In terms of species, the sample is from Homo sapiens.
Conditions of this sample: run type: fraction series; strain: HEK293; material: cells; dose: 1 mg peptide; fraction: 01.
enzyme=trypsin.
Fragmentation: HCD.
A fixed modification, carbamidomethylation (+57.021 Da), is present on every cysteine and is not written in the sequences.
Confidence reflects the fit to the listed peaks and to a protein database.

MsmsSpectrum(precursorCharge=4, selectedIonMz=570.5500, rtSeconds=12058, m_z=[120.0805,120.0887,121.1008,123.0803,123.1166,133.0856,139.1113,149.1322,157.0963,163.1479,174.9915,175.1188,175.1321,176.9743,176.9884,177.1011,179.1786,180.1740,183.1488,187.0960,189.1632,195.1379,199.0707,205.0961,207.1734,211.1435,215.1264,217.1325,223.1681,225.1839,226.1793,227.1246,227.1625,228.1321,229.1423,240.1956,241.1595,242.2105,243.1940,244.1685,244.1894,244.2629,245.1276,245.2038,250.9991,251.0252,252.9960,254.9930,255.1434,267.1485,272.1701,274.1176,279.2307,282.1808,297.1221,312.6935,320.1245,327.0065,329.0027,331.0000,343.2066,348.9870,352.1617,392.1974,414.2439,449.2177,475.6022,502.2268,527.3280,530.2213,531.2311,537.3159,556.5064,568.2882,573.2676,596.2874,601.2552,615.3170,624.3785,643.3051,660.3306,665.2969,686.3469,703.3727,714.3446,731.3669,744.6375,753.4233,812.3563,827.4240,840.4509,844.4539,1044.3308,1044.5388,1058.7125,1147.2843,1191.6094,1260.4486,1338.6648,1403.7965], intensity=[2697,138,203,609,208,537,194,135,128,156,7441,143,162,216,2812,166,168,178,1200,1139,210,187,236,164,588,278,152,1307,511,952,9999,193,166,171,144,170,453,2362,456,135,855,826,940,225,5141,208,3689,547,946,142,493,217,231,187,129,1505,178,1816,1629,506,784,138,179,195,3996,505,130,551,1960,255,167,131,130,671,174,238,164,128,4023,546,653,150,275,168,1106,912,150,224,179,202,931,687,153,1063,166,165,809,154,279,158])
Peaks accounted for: 120.0805 = imm(F) | 175.1188 = y1 | 255.1434 = y2-NH3 | 272.1701 = y2 | 282.1808 = internal ALP | 312.6935 = y6^2 | 320.1245 = b3 | 343.2066 = y3 | 352.1617 = internal FFG | 392.1974 = internal PFF | 414.2439 = y4 | 449.2177 = internal PFFG | 527.3280 = y5 | 530.2213 = b5-NH3 | 596.2874 = internal PFFGF | 624.3785 = y6 | 643.3051 = b6-NH3 | 660.3306 = b6 | 703.3727 = a7 | 714.3446 = b7-NH3 | 731.3669 = b7 | 753.4233 = y7 | 827.4240 = b8-NH3 | 840.4509 = y8 | 844.4539 = b8 | 1044.5388 = y10 | 1191.6094 = y11 | 1338.6648 = y12
ID: N[Deamidated]GFLNLALPFFGFSEPLAAPR
Match probability: 0.95
Alternative assignments: -
Formula: C110H159N25O28 | Theoretical neutral mass: 2278.1786 Da | Explained intensity: 32% | Organism: Homo sapiens | Observed mass: 2278.171 Da